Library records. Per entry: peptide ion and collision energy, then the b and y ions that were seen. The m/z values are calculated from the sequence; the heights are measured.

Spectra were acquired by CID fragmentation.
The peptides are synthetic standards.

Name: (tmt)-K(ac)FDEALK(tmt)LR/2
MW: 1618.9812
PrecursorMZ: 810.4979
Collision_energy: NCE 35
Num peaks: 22
288.203 20 y2
400.276 250 b1
415.295 40 y5 2+
479.816 110 y6 2+
488.271 20 b6 2+
537.329 20 y7 2+
547.344 100 b2
610.864 50 y8 2+
645.461 90 y3
662.371 999 b3
666.900 150 b7 2+
723.442 250 b8 2+
758.545 90 y4
791.414 190 b4
829.582 240 y5
862.451 70 b5
958.625 839 y6
975.535 60 b6
1073.652 130 y7
1220.720 280 y8
1332.793 60 b7
1445.877 120 b8

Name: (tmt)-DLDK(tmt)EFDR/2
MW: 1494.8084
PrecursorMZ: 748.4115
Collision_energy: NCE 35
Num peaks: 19
345.197 110 b1
437.214 180 y3
458.281 30 b2
462.261 410 y5 2+
465.787 10 b4 2+
519.775 40 y6 2+
530.308 40 b5 2+
566.257 20 y4
573.308 849 b3
576.317 999 y7 2+
603.842 120 b6 2+
661.356 819 b7 2+
923.515 809 y5
930.566 60 b4
1038.542 40 y6
1059.609 150 b5
1151.626 110 y7
1206.677 20 b6
1321.704 809 b7

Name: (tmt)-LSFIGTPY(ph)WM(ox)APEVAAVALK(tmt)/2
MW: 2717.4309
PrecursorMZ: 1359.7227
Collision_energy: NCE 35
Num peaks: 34
430.286 140 b2
489.360 160 y2
560.397 430 y3
577.355 380 b3
659.465 170 y4
672.892 60 y11 2+
690.439 779 b4
730.502 260 y5
747.460 300 b5
765.931 30 y12 2+
801.540 310 y6
848.508 979 b6
900.608 270 y7
935.972 80 y14 2+
986.496 20 y15 2+
1015.007 40 y16 2+
1029.651 40 y8
1071.549 60 y17 2+
1126.703 999 y9
1145.083 30 y18 2+
1188.590 70 b8
1197.740 440 y10
1344.776 120 y11
1374.670 60 b9
1521.705 110 b10
1530.855 160 y12
1592.742 210 b11
1689.795 20 b12
1773.885 130 y13
1818.838 70 b13
1870.938 659 y14
1917.906 70 b14
1971.985 140 y15
1988.943 50 b15

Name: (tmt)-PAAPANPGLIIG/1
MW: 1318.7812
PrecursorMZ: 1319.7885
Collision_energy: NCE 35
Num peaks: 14
398.260 110 b2
469.297 350 b3
566.350 30 b4
569.366 70 y6
637.387 160 b5
683.409 20 y7
751.430 909 b6
848.483 50 b7
851.499 160 y9
905.504 150 b8
922.536 70 y10
1018.588 669 b9
1131.672 999 b10
1244.756 939 b11

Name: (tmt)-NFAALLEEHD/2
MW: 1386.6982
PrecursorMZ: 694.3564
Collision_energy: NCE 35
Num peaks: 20
271.104 190 y2
344.213 50 b1
378.182 50 y6 2+
400.146 160 y3
413.701 20 y7 2+
491.282 90 b2
522.753 30 y9 2+
529.189 180 y4
562.319 100 b3
627.838 849 b9 2+
633.356 250 b4
642.273 140 y5
746.440 390 b5
755.357 80 y6
826.394 80 y7
859.524 370 b6
897.431 50 y8
988.567 480 b7
1044.500 80 y9
1117.609 999 b8

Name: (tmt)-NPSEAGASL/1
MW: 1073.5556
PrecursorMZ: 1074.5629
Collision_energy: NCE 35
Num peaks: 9
344.213 270 b1
441.266 40 b2
528.298 150 b3
657.341 739 b4
728.378 629 b5
731.357 480 y8
785.399 599 b6
856.436 999 b7
943.468 679 b8

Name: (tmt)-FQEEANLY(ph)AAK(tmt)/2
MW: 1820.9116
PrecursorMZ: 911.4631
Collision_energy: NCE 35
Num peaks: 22
376.276 509 y1
377.239 290 b1
447.313 360 y2
505.297 410 b2
518.350 360 y3
530.276 40 y7 2+
634.340 659 b3
659.318 10 y9 2+
761.380 420 y4
763.382 999 b4
834.419 849 b5
874.464 450 y5
948.462 649 b6
988.507 480 y6
1059.544 819 y7
1061.547 420 b7
1188.586 170 y8
1304.576 290 b8
1317.629 70 y9
1375.613 210 b9
1445.688 20 y10
1446.650 430 b10

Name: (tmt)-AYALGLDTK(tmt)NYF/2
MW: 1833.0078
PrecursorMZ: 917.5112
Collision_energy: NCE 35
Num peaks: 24
301.207 190 b1
329.150 20 y2
464.271 430 b2
508.766 20 y6 2+
535.308 559 b3
648.392 440 b4
650.361 10 y9 2+
685.880 30 y10 2+
696.419 330 b9 2+
705.413 350 b5
753.440 769 b10 2+
800.450 140 y4
818.497 190 b6
834.972 919 b11 2+
901.498 999 y5
933.524 869 b7
1016.525 330 y6
1034.572 40 b8
1129.609 150 y7
1186.631 719 y8
1299.715 330 y9
1370.752 290 y10
1391.830 10 b9
1533.815 200 y11

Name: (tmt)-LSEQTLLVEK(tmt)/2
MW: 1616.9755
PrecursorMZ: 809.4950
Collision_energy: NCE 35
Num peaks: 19
343.254 290 b1
376.276 659 y1
430.286 210 b2
505.318 769 y2
530.334 10 y7 2+
559.329 509 b3
604.387 779 y3
687.387 450 b4
717.471 809 y4
788.435 460 b5
830.555 440 y5
901.519 809 b6
931.603 480 y6
1014.603 999 b7
1059.661 420 y7
1113.672 739 b8
1188.704 190 y8
1242.714 509 b9
1275.736 649 y9

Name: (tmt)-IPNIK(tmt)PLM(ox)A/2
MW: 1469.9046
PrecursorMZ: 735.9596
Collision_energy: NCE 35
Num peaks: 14
237.090 10 y2
343.254 490 b1
447.227 70 y4
512.850 180 b5 2+
554.350 20 b3
564.836 130 y8 2+
617.918 150 b7 2+
667.434 60 b4
691.436 110 b8 2+
804.485 70 y5
917.569 20 y6
1024.692 140 b5
1031.612 10 y7
1128.665 999 y8

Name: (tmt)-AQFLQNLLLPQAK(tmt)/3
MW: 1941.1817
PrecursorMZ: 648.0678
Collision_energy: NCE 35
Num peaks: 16
336.716 609 y4 2+
376.276 140 y1
393.258 110 y5 2+
447.313 120 y2
449.800 20 y6 2+
575.371 40 y3
576.334 20 b3
627.393 40 y9 2+
672.424 999 y4
785.508 150 y5
817.477 10 b5
898.592 30 y6
931.520 10 b6
1044.604 20 b7
1157.688 40 b8
1270.772 170 b9

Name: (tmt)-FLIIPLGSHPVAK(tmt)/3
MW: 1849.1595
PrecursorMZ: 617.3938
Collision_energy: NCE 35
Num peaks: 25
322.221 80 y4 2+
376.276 100 y1
377.239 40 b1
390.750 40 y5 2+
447.313 180 y2
490.323 50 b2
519.319 30 y8 2+
546.381 120 y3
567.845 90 y9 2+
603.407 100 b3
604.374 250 b9 2+
624.387 20 y10 2+
643.434 999 y4
652.900 10 b10 2+
680.929 70 y11 2+
702.434 30 b11 2+
716.491 260 b4
737.953 30 b12 2+
780.493 20 y5
924.546 10 y7
926.628 50 b6
983.649 60 b7
1070.681 190 b8
1134.683 10 y9
1207.740 40 b9